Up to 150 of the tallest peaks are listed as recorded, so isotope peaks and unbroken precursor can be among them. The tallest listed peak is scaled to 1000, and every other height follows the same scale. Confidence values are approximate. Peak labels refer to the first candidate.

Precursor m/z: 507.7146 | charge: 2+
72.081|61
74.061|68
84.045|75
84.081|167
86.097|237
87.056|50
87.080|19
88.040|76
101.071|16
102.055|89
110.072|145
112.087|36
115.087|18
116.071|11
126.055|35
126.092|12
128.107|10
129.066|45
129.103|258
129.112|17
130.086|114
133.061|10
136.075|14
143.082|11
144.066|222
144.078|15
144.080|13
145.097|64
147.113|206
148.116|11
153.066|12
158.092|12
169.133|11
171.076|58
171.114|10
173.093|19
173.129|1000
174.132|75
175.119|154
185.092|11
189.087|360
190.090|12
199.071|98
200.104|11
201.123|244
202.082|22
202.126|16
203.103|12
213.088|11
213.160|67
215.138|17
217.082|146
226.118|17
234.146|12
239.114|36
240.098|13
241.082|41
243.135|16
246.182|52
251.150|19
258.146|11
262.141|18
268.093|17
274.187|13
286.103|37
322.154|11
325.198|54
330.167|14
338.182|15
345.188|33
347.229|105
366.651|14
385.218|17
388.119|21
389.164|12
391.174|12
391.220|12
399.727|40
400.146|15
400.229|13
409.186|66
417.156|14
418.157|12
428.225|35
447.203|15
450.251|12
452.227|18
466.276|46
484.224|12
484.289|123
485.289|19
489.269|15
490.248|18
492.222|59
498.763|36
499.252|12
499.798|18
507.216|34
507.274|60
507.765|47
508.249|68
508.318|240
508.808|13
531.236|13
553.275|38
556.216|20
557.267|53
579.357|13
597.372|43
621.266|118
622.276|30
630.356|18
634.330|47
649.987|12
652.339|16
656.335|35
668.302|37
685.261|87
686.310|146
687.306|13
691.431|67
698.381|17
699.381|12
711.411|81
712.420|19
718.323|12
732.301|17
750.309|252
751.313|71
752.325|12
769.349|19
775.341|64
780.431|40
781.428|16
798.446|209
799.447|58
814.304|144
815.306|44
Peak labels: y1 at 175.119, y2 at 322.154, y3 at 409.186, y4 at 556.216, y5 at 685.261, y6 at 814.304, b2 at 201.123, b3 at 330.167, y1-NH3 at 158.092, y3-CH4SO at 345.188, y3-H2O at 391.174, y4-CH4SO at 492.222, y5-CH4SO at 621.266, y6-CH4SO at 750.309, a2 at 173.129, imm(E-H2O) at 84.045, imm(L/I) at 86.097, imm(E) at 102.055, imm(R-NH3) at 112.087, a2 iso1 at 174.132, b2 iso1 at 202.126, y6-CH4SO iso1 at 751.313, y6 iso1 at 815.306
First choice: SLEEM[Oxidation]SM[Oxidation]R
Assignment confidence: 99%
Calculated mass: 1013.4158 Da
Share of listed intensity explained: 36%
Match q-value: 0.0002
Taxon: Mus musculus
Observed mass: 1013.415 Da

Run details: Biological source: Mus musculus. The digesting enzyme was trypsin. The mass spectrometer used for acquisition was Q Exactive Plus.